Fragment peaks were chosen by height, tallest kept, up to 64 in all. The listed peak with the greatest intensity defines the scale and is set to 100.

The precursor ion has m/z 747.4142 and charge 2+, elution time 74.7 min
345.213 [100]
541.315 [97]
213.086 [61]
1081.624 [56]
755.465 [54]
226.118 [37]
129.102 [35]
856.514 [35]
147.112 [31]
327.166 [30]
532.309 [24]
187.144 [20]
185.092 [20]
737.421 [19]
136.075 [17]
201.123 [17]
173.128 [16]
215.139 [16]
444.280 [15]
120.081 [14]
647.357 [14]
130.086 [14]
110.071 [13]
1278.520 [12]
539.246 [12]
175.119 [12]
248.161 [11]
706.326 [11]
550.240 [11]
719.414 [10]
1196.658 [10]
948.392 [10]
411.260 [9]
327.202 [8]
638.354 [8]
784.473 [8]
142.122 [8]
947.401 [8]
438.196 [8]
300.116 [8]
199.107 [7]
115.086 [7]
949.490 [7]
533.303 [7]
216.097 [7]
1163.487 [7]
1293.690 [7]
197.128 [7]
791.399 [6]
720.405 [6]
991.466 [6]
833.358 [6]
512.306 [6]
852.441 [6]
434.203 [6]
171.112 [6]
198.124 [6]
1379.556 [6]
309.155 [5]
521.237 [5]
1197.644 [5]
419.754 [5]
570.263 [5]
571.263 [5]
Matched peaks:
147.11  y1 +K
248.16  y2 +T
345.21  y3 +P
444.28  y4 +V
755.47  y7 +PTL
856.51  y8 +T
1081.62  y10 +PQ
541.32  y10++
1196.66  y11 +D
647.36  y12++ +P
201.12  b2 +LS
129.10  y1-H2O
130.09  y1-NH3
327.20  y3-H2O
419.75  y8-H2O++
532.31  y10-H2O++
638.35  y12-H2O++
173.13  a2
171.11  int TP-CO
185.09  int SP
187.14  int TL-CO
197.13  int VP
198.12  int PQ-CO
199.11  int TP
213.09  int PD
215.14  int TL
226.12  int PQ
300.12  int SPD
309.16  int PQT-H2O
327.17  int PQT
411.26  int PTLV
438.20  int PDPQ
539.25  int PDPQT
Rank 1: LSPDPQTPTLVPTK - 0.99
PTMs: none
Molecular formula: C67H112N16O22
Theoretical neutral mass: 1492.8137 Da
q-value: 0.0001
Protein: Microtubule-associated serine/threonine-protein kinase 1 (Mast1, Q9R1L5)
Taxon: Mus musculus
Precursor neutral mass: 1492.814 Da
Order not fixed by the main ion series: L1-S2, P5-Q6, P8-L10

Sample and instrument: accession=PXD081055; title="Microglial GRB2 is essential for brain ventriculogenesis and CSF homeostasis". The sample was taken from Mus musculus. The sample: material: whole brain; genotype: microglia-specific Grb2 knockout (Cx3cr1-Cre Grb2 fl/fl); health: hydrocephalus. The digestion used trypsin. The mass spectrometer used was Q Exactive Plus, with HCD as the fragmentation method.